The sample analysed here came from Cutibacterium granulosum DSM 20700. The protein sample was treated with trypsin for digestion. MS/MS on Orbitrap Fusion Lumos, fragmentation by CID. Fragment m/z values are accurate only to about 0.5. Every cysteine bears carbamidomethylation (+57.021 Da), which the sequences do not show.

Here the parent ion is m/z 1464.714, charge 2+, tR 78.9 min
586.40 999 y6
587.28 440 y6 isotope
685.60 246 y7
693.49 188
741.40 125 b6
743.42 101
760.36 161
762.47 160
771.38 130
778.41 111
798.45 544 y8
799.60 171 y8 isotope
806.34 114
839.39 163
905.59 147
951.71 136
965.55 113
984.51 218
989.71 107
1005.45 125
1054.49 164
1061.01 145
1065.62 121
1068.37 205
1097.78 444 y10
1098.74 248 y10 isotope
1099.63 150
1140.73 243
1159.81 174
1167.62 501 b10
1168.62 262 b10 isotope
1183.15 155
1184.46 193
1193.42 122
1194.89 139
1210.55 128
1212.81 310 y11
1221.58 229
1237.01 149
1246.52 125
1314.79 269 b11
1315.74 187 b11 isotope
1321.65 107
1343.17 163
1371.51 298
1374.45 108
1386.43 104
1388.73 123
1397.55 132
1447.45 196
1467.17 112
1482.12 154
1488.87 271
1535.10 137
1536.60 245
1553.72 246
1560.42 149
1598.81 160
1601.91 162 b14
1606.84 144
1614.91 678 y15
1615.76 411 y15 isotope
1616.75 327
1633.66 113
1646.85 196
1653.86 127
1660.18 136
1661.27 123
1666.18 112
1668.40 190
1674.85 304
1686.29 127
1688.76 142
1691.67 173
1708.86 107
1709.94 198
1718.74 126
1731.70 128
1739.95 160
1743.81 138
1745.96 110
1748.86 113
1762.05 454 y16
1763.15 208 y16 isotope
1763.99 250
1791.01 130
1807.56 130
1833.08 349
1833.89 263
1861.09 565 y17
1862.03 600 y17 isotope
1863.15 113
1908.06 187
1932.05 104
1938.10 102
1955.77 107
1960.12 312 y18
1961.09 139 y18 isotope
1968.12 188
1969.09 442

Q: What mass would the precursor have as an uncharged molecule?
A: Neutral mass = 2 × (m/z − 1.00728) = 2927.413 Da.

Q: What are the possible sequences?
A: YPDIHDDLVVFTADDDLWLVPVTGGR - 0.90

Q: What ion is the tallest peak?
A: Ion y6 is the peak at m/z 586.40: the last 6 residues (PVTGGR), charge 1+.

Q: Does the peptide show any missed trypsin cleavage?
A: No missed sites.

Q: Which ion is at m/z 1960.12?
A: At m/z 1960.12: y18, corresponding to the last 18 residues (VVFTADDDLWLVPVTGGR), charge 1+.

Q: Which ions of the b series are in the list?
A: b6, b10, b11 and b14.